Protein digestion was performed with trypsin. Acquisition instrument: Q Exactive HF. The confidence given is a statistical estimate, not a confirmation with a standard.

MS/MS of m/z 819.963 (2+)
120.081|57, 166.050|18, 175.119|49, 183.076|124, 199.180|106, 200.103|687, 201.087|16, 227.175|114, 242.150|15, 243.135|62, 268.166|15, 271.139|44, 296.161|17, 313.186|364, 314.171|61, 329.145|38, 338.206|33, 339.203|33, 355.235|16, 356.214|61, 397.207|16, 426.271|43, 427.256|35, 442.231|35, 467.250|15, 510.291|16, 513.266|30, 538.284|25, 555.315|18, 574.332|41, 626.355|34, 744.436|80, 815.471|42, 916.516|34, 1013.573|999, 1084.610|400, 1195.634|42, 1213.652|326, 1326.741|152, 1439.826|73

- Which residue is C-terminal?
  That is arginine (R).

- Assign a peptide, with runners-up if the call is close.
  AQLLEAPTAGLSAQLR, probability 99%

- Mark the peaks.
  y1 (175.12); b2-NH3 (183.08); internal-LL-CO (199.18); b2 (200.10); internal-EA (201.09); internal-LL (227.18); internal-QL (242.15); internal-LE (243.14); b3-NH3 (296.16); b3 (313.19); internal-LEA (314.17); internal-QLL (355.24); b4 (426.27); internal-LLEA (427.26); b5-NH3 (538.28); b5 (555.32); y5 (574.33); b6 (626.36); y7 (744.44); y8 (815.47); y9 (916.52); y10 (1013.57); y11 (1084.61); y12-H2O (1195.63); y12 (1213.65); y13 (1326.74); y14 (1439.83)

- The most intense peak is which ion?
  m/z 1013.573: y10, the last 10 residues (PTAGLSAQLR), charge 1+.

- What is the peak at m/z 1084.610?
  Ion y11 is the peak at m/z 1084.610: the last 11 residues (APTAGLSAQLR), charge 1+.

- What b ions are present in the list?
  b2, b3, b4, b5 and b6.